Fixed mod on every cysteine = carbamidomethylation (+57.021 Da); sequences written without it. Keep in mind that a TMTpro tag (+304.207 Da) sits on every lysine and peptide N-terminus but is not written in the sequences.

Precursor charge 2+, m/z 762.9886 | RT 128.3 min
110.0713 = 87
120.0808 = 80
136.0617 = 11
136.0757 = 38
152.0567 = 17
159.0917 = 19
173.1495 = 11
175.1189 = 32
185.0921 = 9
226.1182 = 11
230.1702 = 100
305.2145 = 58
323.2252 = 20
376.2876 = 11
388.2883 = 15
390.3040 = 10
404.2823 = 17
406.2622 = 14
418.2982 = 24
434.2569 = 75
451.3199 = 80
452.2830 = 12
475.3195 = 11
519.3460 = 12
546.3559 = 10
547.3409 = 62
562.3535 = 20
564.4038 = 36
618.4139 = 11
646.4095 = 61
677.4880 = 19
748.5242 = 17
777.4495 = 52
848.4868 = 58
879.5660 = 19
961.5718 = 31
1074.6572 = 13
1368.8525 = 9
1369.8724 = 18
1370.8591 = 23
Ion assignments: y1 at 451.3199, y2 at 564.4038, y3 at 677.4880, y4 at 748.5242, y5 at 879.5660, b1 at 434.2569, b2 at 547.3409, b3 at 646.4095, b4 at 777.4495, b5 at 848.4868, b6 at 961.5718, b7 at 1074.6572, a1 at 406.2622, a2 at 519.3460, a3 at 618.4139, intact tag at 305.2145
Best candidate: ELVMALLK
Confidence: confident
Theoretical neutral mass: 1523.9606 Da
Matched intensity: 50%
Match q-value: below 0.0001
Organism: Homo sapiens
Observed mass: 1523.963 Da
Residues the ladder does not order: none

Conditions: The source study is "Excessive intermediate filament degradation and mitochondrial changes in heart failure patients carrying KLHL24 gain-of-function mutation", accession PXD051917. The material is from Homo sapiens. Digested with trypsin. Peptides were fragmented with HCD and the spectra were recorded on Orbitrap Exploris 480.